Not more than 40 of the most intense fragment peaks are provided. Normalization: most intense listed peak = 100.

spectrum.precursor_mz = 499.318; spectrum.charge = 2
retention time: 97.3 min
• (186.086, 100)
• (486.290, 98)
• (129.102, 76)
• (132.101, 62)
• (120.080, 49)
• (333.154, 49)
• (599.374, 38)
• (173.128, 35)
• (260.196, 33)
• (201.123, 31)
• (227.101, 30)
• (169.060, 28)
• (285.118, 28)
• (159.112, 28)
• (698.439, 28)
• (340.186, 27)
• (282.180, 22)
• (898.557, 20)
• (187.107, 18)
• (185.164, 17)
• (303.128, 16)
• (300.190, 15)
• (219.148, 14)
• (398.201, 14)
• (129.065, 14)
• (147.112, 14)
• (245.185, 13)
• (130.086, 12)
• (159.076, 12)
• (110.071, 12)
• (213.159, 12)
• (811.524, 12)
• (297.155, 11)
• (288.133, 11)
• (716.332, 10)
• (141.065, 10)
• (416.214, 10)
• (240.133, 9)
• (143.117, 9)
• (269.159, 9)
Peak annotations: 486.290 [y4], 129.102 [y1-H2O], 599.374 [y5], 260.196 [y2], 159.112 [a2], 698.439 [y6], 340.186 [internal-LPE], 282.180 [b3-H2O], 898.557 [y8], 187.107 [b2], 300.190 [b3], 147.112 [y1], 130.086 [y1-NH3], 811.524 [y7]
Possible sequences:
1. VSLVLPELK 99%
Modified residues: none
Formula: C47H84N10O13
Monoisotopic mass: 996.6219 Da
Backbone bonds with an ion: 7 of 8
Measured neutral mass: 996.621 Da
Cleavage: one end was not made by the enzyme

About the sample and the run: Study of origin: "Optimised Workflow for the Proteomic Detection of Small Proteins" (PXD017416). The biological material was derived from Bacillus subtilis subsp. subtilis str. 168. Recorded for this sample: strain: 168 trp+; material: cells (intracellular proteins); extract: Lys-C digest; method: Q Exactive, HCD. Which fragmentation method? HCD.